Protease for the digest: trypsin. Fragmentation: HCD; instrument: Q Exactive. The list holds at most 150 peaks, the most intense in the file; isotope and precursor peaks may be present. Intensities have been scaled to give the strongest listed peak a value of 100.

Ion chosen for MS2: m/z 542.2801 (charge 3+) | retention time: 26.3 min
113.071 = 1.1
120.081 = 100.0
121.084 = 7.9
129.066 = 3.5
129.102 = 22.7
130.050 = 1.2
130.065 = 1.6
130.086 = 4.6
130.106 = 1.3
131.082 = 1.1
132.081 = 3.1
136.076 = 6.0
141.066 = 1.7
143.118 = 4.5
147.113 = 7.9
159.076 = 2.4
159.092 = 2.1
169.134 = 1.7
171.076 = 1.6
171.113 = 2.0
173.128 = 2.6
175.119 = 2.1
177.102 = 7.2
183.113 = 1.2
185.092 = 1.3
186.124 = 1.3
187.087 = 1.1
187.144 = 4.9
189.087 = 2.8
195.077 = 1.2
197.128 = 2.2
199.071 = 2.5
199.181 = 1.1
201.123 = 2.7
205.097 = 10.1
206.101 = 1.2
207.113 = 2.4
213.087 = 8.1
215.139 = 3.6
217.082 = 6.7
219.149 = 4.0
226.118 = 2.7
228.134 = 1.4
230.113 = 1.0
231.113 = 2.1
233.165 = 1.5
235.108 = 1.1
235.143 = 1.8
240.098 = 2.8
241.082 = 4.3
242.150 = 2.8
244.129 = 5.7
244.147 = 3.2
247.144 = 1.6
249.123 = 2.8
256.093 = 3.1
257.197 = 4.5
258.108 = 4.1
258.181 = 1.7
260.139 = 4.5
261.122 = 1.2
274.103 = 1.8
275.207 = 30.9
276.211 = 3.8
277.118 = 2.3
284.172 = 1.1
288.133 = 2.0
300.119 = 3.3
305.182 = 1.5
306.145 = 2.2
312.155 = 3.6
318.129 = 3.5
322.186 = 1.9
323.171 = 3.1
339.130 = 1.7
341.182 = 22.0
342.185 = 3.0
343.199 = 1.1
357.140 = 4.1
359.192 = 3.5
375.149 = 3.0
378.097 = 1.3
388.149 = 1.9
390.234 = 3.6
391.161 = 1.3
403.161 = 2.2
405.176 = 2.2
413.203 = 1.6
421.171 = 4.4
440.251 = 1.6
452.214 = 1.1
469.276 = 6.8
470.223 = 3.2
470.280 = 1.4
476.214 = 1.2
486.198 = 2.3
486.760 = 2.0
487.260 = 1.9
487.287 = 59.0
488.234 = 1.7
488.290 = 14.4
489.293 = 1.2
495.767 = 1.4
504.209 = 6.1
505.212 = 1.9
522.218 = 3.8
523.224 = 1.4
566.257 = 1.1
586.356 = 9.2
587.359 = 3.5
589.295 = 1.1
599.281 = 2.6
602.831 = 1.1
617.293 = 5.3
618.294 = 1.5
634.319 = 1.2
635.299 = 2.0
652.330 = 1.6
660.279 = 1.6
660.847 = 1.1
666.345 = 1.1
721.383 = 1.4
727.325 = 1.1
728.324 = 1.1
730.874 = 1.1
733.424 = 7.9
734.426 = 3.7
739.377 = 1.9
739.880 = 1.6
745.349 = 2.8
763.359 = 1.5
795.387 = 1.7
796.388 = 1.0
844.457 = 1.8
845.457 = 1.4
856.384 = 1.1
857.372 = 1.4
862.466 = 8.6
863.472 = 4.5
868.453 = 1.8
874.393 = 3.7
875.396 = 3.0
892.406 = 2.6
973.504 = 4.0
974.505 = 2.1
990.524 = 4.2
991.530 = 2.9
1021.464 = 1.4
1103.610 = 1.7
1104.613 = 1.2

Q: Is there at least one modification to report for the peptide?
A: No, none.

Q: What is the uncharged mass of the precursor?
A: A neutral mass of 1623.818 Da follows from (m/z − 1.00728) × 3.

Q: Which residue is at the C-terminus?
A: That is lysine (K).

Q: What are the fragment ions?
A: y1 +K 147.113, y2 +K 275.207, y3 +D 390.234, y4 +P 487.287, y4^2 244.147, y5 +V 586.356, y6 +F 733.424, y7 +E 862.466, y8 +Q 990.524, y8^2 495.767, y9 +L 1103.610, y10^2 +T 602.831, y13^2 +GTD 739.377, b2 +FG 205.097, b3 +T 306.145, b4 +D 421.171, b5 +T 522.218, b6 +L 635.299, b7 +Q 763.359, b8 +E 892.406, y1-18 129.102, y1-17 130.086, y2-18 257.197, y2-17 258.181, y4-18 469.276, y4-18^2 235.143, y7-18 844.457, y8-17 973.504, y8-18^2 486.760, b2-18 187.087, b3-18 288.133, b4-18 403.161, b5-18 504.209, b6-18 617.293, b7-18 745.349, b8-18 874.393, b9-18 1021.464, a2 177.102, int. GT-28 131.082, int. GT-18 141.066, int. GT 159.076, int. VP-28 169.134, int. PD-28 185.092, int. TL-28 187.144, int. TD-28 189.087, int. VP 197.128, int. TD-18 199.071, int. PD 213.087, int. TL 215.139, int. TD 217.082, int. FV-28 219.149, int. QE-28 230.113, int. QE-18 240.098, int. LQ 242.150, int. DK 244.129, int. FV 247.144, int. EF-28 249.123, int. GTD-18 256.093, int. QE 258.108, int. GTD 274.103, int. EF 277.118, int. TDT-18 300.119, int. VPD 312.155, int. TDT 318.129, int. PDK 341.182, int. TLQ 343.199, int. GTDT 375.149, int. QEF 405.176, int. VPDK 440.251, immonium F 120.081, immonium F 13C 121.084, b2 13C 206.101, y2 13C 276.211, int. PDK 13C 342.185, y4-18 13C 470.280, y8-18^2 13C 487.260, y4 13C 488.290, y4 13C2 489.293, b5-18 13C 505.212, b5 13C 523.224, y5 13C 587.359, b6-18 13C 618.294, y6 13C 734.426, y13^2 13C 739.880, y7-18 13C 845.457, y7 13C 863.472, b8-18 13C 875.396, y8-17 13C 974.505, y8 13C 991.530, y9 13C 1104.613

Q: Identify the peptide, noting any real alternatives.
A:
#1 FGTDTLQEFVPDKK - confident, 99%

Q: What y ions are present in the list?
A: y1, y2, y3, y4, y5, y6, y7, y8, y9, y10 and y13.